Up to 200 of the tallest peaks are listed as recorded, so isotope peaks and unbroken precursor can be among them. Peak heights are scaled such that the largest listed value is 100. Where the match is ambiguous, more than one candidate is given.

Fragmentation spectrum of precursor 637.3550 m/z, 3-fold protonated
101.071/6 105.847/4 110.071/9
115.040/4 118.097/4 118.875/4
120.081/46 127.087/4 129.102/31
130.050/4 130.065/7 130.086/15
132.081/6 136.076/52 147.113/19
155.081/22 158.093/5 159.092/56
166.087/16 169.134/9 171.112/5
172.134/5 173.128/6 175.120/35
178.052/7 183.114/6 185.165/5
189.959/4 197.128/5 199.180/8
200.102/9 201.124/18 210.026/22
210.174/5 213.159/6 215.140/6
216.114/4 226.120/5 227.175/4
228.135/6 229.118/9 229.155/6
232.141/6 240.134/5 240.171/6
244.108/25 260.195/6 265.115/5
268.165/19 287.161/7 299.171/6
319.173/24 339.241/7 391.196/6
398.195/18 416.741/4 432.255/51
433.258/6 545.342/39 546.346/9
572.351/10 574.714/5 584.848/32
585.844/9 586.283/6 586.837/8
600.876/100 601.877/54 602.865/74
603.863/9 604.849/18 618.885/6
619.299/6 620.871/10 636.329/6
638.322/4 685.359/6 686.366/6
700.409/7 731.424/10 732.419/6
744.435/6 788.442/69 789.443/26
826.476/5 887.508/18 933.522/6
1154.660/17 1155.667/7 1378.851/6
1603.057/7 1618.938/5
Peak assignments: 175.12 -> y1 +R, 232.14 -> y2 +G, 319.17 -> y3 +S, 432.26 -> y4 +I, 545.34 -> y5 +L, 731.42 -> y6 +W, 788.44 -> y7 +G, 887.51 -> y8 +V, 1154.66 -> y11 +PGL, 228.14 -> b2 +LN, 299.17 -> b3 +A, 586.28 -> b6 +SAQ(deam), 685.36 -> b7 +V, 158.09 -> y1-NH3, 604.85 -> y12-NH3^2+, 226.12 -> internal-APG, 268.17 -> internal-VAP, 159.09 -> imm W, 433.26 -> y4 M+1, 546.35 -> y5 M+1, 686.37 -> b7 M+1, 789.44 -> y7 M+1, 1155.67 -> y11 M+1
Shortlist: {"LNASAQ(deam)VAPGLVGWLISGR": 0.75, "LN(deam)ASAQVAPGLVGWLISGR": 0.20}
Protein: BPI fold-containing family A member 3 (BPIFA3, Q9BQP9)
Taxon: Homo sapiens
Neutral mass: 1909.043 Da

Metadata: Sample origin: Homo sapiens. The sample: material: ejaculated spermatozoa. The digesting enzyme was trypsin. Fragmented by HCD.